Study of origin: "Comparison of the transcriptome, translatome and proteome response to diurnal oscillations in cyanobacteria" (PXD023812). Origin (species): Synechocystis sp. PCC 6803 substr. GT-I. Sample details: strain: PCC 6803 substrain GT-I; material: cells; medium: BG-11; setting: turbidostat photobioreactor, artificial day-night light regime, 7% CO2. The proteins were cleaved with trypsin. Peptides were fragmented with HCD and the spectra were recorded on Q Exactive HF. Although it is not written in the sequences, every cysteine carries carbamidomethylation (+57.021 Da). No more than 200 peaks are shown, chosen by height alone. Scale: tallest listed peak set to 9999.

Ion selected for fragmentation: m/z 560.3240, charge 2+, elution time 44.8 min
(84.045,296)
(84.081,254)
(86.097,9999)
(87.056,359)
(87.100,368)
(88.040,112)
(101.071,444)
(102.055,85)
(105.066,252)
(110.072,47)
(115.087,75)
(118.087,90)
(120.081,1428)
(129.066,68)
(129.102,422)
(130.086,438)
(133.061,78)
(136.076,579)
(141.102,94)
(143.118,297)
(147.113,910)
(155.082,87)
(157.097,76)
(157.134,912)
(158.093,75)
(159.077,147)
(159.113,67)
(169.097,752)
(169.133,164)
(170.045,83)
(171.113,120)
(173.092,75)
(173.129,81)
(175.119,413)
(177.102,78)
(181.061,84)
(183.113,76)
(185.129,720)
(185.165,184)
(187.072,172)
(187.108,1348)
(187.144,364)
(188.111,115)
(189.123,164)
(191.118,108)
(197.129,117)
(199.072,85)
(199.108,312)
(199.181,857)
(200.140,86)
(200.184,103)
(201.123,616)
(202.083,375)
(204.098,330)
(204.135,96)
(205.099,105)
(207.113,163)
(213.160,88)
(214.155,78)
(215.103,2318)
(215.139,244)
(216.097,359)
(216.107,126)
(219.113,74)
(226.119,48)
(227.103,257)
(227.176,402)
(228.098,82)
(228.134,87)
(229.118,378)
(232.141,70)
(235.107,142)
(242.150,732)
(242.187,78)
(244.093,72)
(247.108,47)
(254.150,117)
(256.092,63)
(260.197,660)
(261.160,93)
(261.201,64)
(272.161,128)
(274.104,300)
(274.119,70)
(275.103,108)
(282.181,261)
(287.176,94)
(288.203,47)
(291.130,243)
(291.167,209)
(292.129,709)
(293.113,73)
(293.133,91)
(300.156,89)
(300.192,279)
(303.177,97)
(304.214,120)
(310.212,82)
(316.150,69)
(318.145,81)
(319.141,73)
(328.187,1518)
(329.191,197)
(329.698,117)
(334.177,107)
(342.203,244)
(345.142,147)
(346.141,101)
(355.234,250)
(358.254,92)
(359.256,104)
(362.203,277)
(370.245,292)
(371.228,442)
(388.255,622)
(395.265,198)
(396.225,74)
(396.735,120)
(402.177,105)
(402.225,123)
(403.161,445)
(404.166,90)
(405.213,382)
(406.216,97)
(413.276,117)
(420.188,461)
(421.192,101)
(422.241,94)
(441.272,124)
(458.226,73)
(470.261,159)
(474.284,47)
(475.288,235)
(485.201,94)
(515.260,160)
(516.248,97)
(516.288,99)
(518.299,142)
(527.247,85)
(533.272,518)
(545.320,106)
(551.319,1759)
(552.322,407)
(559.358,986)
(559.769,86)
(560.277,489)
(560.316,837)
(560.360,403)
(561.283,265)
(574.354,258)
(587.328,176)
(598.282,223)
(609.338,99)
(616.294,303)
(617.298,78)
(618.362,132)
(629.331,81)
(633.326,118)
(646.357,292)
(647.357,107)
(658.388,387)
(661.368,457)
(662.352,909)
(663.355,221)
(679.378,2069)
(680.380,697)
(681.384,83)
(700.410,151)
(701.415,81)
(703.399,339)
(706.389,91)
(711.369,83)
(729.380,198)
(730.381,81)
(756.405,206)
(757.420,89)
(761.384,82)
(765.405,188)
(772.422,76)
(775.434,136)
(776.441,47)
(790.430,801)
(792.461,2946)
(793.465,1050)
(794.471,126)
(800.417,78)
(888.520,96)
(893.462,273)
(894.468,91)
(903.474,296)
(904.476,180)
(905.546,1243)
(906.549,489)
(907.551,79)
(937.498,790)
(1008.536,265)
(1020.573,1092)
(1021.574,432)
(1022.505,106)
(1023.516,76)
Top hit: VDILQYQIK
Match confidence: 99%
Modified residues: none | Calculated monoisotopic mass: 1118.6336 Da | Mass error: -0.1 ppm | Explained intensity: 61% | Cleavages seen: 8 of 8 | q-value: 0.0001 | Species: Synechocystis sp. | Measured neutral mass: 1118.633 Da | Residues the ladder does not order: none
What each peak is: [(84.045, "Imm-Q-NH3"), (84.081, "Imm-K-NH3"), (86.097, "Imm-L/I"), (87.100, "Imm-L/I M+1"), (88.040, "Imm-D"), (101.071, "Imm-Q"), (129.102, "y1-H2O+"), (130.086, "y1-NH3+"), (136.076, "Imm-Y"), (147.113, "y1+"), (187.108, "a2+"), (188.111, "a2+ M+1"), (199.181, "int. IL-CO"), (200.184, "int. IL-CO M+1"), (201.123, "int. DI-CO"), (214.155, "int. LQ-CO"), (215.103, "b2+"), (216.107, "b2+ M+1"), (227.176, "int. IL"), (229.118, "int. DI"), (242.150, "int. LQ"), (242.187, "y2-H2O+"), (260.197, "y2+"), (261.201, "y2+ M+1"), (292.129, "int. QY"), (293.133, "int. QY M+1"), (300.192, "a3+"), (328.187, "b3+"), (329.191, "b3+ M+1"), (342.203, "int. DIL"), (355.234, "int. ILQ"), (370.245, "y3-H2O+"), (371.228, "y3-NH3+"), (388.255, "y3+"), (396.735, "y6++"), (405.213, "int. LQY"), (406.216, "int. LQY M+1"), (413.276, "a4+"), (420.188, "int. QYQ"), (421.192, "int. QYQ M+1"), (441.272, "b4+"), (470.261, "int. DILQ"), (518.299, "int. ILQY"), (533.272, "int. LQYQ"), (551.319, "y4+"), (552.322, "y4+ M+1"), (662.352, "y5-NH3+"), (663.355, "y5-NH3+ M+1"), (679.378, "y5+"), (680.380, "y5+ M+1"), (681.384, "y5+ M+2"), (775.434, "y6-NH3+"), (776.441, "y6-NH3+ M+1"), (792.461, "y6+"), (793.465, "y6+ M+1"), (794.471, "y6+ M+2"), (888.520, "y7-NH3+"), (905.546, "y7+"), (906.549, "y7+ M+1"), (907.551, "y7+ M+2"), (1020.573, "y8+"), (1021.574, "y8+ M+1")]